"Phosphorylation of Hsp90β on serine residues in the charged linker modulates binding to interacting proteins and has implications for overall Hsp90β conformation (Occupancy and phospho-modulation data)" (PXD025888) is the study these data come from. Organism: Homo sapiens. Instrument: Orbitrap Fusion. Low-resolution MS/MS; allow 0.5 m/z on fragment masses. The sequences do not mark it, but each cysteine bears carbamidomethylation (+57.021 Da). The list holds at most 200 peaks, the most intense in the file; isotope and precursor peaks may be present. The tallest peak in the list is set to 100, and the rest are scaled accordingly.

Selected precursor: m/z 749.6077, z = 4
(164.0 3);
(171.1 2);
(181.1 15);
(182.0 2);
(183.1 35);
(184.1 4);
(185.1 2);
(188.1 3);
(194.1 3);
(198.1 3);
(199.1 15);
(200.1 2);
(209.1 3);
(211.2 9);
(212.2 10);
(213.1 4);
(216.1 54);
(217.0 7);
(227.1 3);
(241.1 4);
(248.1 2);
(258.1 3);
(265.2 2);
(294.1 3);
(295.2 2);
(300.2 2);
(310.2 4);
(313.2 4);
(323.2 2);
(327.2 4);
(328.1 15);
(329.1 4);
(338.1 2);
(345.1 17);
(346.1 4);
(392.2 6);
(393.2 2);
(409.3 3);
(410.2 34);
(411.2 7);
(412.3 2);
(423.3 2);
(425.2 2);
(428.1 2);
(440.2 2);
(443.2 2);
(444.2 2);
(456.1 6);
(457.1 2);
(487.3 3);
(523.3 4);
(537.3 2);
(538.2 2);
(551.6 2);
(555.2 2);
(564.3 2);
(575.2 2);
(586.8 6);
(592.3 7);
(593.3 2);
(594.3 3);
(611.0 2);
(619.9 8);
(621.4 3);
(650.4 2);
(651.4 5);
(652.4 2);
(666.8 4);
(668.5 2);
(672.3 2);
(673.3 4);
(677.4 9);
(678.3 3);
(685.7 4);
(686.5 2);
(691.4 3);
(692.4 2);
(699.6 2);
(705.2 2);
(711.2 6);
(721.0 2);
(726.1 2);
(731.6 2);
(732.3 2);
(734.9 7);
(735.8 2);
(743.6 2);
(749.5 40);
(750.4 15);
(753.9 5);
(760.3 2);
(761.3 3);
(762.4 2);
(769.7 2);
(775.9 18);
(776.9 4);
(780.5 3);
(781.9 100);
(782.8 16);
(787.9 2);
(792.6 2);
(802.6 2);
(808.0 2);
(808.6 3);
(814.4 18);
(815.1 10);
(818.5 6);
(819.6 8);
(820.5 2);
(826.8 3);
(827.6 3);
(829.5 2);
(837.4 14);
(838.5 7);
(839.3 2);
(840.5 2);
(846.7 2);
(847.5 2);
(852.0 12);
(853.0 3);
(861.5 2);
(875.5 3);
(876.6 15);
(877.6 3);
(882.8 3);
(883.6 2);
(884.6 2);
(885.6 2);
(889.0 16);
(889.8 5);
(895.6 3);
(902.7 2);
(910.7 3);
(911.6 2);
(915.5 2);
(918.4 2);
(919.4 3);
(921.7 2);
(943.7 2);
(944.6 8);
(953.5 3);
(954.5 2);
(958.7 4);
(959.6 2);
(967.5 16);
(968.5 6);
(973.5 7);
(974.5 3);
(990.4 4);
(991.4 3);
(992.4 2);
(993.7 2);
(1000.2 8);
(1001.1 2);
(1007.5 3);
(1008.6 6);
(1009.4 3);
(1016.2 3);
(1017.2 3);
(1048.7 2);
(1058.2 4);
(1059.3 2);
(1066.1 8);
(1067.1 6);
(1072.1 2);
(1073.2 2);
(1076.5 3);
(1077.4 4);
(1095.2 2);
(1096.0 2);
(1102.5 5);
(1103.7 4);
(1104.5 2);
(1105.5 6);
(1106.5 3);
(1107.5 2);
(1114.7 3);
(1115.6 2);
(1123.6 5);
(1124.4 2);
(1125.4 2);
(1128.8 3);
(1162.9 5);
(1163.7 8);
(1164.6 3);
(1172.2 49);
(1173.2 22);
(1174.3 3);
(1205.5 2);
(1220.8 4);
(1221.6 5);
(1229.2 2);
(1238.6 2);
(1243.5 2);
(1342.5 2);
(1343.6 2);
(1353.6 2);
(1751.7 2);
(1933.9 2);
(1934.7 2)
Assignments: 188.1 is a2, 194.1 is y2-H2O, 198.1 is b2-H2O, 199.1 is b2-NH3, 212.2 is y2, 216.1 is b2, 313.2 is y3, 328.1 is b3-NH3, 345.1 is b3, 392.2 is y4-H2O, 393.2 is y4-H2O 13C, 410.2 is y4, 411.2 is y4 13C, 425.2 is b4-NH3, 523.3 is y5, 594.3 is y6, 651.4 is y7, 677.4 is y13²⁺, 734.9 is y14²⁺, 780.5 is y8, 781.9 is y22-H3PO4³⁺ or y21³⁺, 814.4 is y22³⁺, 837.4 is y9, 838.5 is y9 13C, 852.0 is y23³⁺ or y24-H3PO4³⁺, 876.6 is y17-H3PO4²⁺, 944.6 is y18-H3PO4²⁺, 973.5 is y10, 974.5 is y10 13C, 1008.6 is y19-H3PO4²⁺, 1066.1 is y20-H3PO4²⁺, 1102.5 is y11, 1123.6 is y21-H3PO4²⁺, 1163.7 is y21-H2O²⁺, 1172.2 is y22-H3PO4²⁺, 1238.6 is y12
Peptide matches:
- SQEPIPDDQK(+8)VS(ph)DDDK(+8)EK(+8)GEGALPTGK(+8) - 0.99
Modified residues: a heavy SILAC label on K10, phosphorylation on S12, a heavy SILAC label on K16, a heavy SILAC label on K18 and a heavy SILAC label on K27 | Chemical formula: C96[13C]24H196N25[15N]8O52P | Precursor error: +0.1 ppm | Protein: Protein LYRIC (MTDH, Q86UE4) | Taxon: Homo sapiens | Neutral mass: 2994.402 Da | Order not shown by the fragments: S1-Q2, P4-I5, P6-D13, G26-K27